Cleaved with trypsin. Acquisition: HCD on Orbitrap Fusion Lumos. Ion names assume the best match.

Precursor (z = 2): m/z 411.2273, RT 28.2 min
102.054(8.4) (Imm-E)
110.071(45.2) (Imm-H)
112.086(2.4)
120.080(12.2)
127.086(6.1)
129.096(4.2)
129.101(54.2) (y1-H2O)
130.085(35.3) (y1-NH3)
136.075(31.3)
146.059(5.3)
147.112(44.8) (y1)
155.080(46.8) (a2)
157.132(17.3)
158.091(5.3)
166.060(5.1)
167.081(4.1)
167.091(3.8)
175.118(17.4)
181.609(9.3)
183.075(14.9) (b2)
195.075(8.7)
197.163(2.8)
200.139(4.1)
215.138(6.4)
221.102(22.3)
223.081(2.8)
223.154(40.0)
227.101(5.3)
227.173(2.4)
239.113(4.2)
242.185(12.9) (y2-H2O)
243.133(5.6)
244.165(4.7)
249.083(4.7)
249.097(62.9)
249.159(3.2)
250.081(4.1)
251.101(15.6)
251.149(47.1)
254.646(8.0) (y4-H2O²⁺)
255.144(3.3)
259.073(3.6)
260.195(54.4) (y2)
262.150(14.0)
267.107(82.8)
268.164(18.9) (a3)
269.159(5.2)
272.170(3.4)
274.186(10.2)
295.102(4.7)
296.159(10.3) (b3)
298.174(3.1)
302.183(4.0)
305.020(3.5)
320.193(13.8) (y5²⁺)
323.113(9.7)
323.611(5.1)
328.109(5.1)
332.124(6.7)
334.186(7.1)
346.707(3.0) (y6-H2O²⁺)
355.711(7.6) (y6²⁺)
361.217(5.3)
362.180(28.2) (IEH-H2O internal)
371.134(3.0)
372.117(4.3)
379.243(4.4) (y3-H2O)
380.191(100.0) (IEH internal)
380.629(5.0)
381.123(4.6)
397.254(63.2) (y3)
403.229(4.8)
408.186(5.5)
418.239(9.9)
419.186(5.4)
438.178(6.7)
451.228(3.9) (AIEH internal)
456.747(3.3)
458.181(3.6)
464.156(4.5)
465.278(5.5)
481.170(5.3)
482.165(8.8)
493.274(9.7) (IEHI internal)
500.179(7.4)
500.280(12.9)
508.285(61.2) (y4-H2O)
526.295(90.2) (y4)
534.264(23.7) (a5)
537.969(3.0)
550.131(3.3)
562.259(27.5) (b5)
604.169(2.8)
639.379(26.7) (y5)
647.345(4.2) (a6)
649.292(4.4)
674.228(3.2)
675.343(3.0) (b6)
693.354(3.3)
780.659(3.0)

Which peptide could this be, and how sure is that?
{"[Gln->pyro-Glu]-QAIEHIK": 0.99}

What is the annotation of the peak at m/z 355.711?
At m/z 355.711: y6²⁺, corresponding to the last 6 residues (AIEHIK), charge 2+.

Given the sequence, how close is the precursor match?
m/z calculated: 411.2294. Resulting error: -5.2 ppm.